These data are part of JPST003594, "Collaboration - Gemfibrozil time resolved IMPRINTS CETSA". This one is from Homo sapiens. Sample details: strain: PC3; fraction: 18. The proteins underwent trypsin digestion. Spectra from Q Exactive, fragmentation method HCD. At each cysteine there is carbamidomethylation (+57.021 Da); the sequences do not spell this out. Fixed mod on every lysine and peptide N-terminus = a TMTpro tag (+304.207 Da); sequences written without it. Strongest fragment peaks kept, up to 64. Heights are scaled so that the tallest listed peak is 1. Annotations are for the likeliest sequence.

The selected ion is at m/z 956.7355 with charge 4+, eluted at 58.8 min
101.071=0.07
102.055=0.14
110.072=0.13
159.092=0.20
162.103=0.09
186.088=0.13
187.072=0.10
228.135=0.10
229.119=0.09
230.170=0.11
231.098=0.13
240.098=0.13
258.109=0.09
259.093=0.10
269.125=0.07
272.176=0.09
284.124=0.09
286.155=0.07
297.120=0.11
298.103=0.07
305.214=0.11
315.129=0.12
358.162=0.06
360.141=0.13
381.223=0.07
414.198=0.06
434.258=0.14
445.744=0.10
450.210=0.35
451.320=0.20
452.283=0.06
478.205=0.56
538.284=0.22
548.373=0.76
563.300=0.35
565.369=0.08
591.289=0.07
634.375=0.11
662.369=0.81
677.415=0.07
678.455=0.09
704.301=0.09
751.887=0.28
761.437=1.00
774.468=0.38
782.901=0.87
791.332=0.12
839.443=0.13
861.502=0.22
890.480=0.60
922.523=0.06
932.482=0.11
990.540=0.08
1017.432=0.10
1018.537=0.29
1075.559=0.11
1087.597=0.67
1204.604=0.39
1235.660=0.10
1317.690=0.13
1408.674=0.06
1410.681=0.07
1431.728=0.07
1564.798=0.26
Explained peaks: y1+ at 451.320 | y2+ at 548.373 | y3+ at 677.415 | y4+ at 774.468 | y5+ at 861.502 | y6+ at 990.540 | y7+ at 1087.597 | y12+ at 1564.798 | y12++ at 782.901 | y13++ at 839.443 | y14++ at 932.482 | b1+ at 434.258 | b2+ at 563.300 | b3+ at 662.369 | b4+ at 761.437 | b5+ at 890.480 | b6+ at 1018.537 | b7+ at 1075.559 | b8+ at 1204.604 | b9+ at 1317.690 | b10+ at 1431.728 | a3+ at 634.375 | int(QG) at 186.088 | int(GE) at 187.072 | int(LN) at 228.135 | int(EV) at 229.119 | int(TE) at 231.098 | int(EQ-H2O) at 240.098 | int(EQ) at 258.109 | int(EE) at 259.093 | int(PGE) at 284.124 | int(VW) at 286.155 | int(EQG-H2O) at 297.120 | int(EQG) at 315.129 | int(EEV) at 358.162 | int(TEE) at 360.141 | int(VEQG) at 414.198 | int(PGEGH) at 478.205 | imm Q at 101.071 | imm E at 102.055 | imm H at 110.072 | imm W at 159.092 | tag ion at 305.214
Candidate sequences:
#1 EEVVEQGELNATEEVWIPGEGHPESPEPK, probability 99%
Mods: only the fixed ones; Molecular formula: C156[13C]14H261N37[15N]4O58; Calculated mass: 3822.9085 Da; Explained intensity: 82%; Backbone bonds with an ion: 20 of 28; Species: Homo sapiens; Precursor neutral mass: 3822.913 Da; Residues whose order the peaks leave open: A11-V15, P18-H22